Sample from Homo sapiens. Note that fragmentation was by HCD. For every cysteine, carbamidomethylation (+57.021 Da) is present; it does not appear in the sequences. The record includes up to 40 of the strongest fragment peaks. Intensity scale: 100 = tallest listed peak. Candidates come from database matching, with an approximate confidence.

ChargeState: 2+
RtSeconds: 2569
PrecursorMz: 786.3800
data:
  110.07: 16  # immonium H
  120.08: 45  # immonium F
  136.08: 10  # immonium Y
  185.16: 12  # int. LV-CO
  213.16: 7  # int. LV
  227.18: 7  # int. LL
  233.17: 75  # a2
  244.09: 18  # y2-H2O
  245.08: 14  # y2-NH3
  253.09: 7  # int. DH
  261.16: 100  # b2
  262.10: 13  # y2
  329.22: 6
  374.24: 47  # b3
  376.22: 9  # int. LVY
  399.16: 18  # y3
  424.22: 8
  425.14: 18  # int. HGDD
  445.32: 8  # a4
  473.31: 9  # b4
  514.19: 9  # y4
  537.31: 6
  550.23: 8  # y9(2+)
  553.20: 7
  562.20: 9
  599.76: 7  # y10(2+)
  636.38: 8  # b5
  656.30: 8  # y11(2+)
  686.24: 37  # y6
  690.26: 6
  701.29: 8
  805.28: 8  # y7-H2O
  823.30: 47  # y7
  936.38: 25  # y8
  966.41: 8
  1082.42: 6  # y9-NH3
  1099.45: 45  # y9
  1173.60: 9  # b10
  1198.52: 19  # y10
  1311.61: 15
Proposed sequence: FLLVYLHGDDHQD
Probability correct: 0.99
Modified residues: none
Elemental formula: C72H102N18O22
Calculated mass: 1570.7416 Da
Intensity explained: 90%
Protein's organism: Homo sapiens
Observed mass: 1570.745 Da
Stretches of unproven order: F1-L2, G8-D9, Q12-D13